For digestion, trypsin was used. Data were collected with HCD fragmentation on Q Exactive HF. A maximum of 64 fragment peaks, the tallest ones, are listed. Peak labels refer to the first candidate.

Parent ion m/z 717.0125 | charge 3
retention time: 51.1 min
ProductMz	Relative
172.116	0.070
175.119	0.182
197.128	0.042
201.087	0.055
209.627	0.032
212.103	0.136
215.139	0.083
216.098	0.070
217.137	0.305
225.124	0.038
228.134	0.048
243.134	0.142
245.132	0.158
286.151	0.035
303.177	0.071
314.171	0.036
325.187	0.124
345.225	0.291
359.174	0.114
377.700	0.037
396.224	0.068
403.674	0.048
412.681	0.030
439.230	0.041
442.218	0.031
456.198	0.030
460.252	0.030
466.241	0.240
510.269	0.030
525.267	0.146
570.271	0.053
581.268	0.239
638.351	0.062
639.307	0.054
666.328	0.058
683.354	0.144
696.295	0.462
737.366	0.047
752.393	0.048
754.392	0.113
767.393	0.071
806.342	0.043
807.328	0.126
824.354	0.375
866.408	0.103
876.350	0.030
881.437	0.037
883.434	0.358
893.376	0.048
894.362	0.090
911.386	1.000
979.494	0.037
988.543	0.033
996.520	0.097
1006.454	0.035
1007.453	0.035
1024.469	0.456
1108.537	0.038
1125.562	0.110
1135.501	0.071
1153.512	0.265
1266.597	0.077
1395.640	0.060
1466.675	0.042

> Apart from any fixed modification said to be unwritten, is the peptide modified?
No, there is none to report.

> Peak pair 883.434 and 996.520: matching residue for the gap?
The gap equals 113.086 and corresponds to leucine or isoleucine (L/I), which has a residue mass of 113.084.

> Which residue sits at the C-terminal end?
That is arginine (R).

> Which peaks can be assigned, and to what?
y1 +R (175.119) | y2 +Q (303.177) | y3 +Y (466.241) | y4 +D (581.268) | y5 +D (696.295) | y6 +Q (824.354) | y6++ (412.681) | y7 +S (911.386) | y7++ (456.198) | y8 +L (1024.469) | y9 +E (1153.512) | y10 +I (1266.597) | y11 +E (1395.640) | y12 +A (1466.675) | b2 +ML (245.132) | b3 +N (359.174) | b5 +PN (570.271) | b6 +L (683.354) | b7 +A (754.392) | b8 +E (883.434) | b9 +I (996.520) | b10 +E (1125.562) | y2-NH3 (286.151) | y6-H2O (806.342) | y6-NH3 (807.328) | y6-H2O++ (403.674) | y7-H2O (893.376) | y7-NH3 (894.362) | y8-H2O (1006.454) | y9-H2O (1135.501) | b6-NH3 (666.328) | b7-NH3 (737.366) | b8-NH3 (866.408) | b9-NH3 (979.494) | b10-NH3 (1108.537) | a2 (217.137) | internal AE (201.087) | internal NP (212.103) | internal EI-CO (215.139) | internal SQ (216.098) | internal EI-H2O (225.124) | internal LN (228.134) | internal EI (243.134) | internal LAE (314.171) | internal LNP (325.187) | internal PNLA (396.224) | internal LNPN (439.230) | internal PNLAE (525.267) | internal PNLAEI (638.351) | y8-H2O iso1 (1007.453)

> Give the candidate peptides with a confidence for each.
MLNPNLAEIELSQDDYQR
Confidence: almost certain, 99%
Alternative assignments: none close

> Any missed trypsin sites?
Missed sites: 0.